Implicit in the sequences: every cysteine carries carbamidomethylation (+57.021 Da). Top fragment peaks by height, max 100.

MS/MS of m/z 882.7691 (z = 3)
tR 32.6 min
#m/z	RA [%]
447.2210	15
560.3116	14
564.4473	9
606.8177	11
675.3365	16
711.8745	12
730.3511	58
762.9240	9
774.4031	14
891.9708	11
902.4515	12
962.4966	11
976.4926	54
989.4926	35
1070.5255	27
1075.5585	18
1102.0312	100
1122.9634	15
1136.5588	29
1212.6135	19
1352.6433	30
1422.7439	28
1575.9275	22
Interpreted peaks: 730.3511: y6 | 976.4926: y8 | 1075.5585: y9 | 1212.6135: y10 | 606.8177: y10++ | 1422.7439: y12 | 711.8745: y12++ | 891.9708: y16++ | 1102.0312: y20++
ID: ISSGVSEGM(+15.99)TTGTPIHVFVPNTDQR
Conf.: 0.90
Theoretical neutral mass: 2645.2755 Da
Precursor error: +3.8 ppm
Observed mass: 2645.285 Da
Stretches of unproven order: I1-V5, S6-M9, T10-T13, P14-I15, F18-V19, P20-R25

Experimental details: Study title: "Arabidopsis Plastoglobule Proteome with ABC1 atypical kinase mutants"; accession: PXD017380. Taxon: Arabidopsis thaliana. Sample conditions: strain: Col-0; time: 2.5 weeks growth; medium: soil, 16 hour photoperiod. Enzymatic digestion was performed using trypsin. Instrument of acquisition: Q Exactive.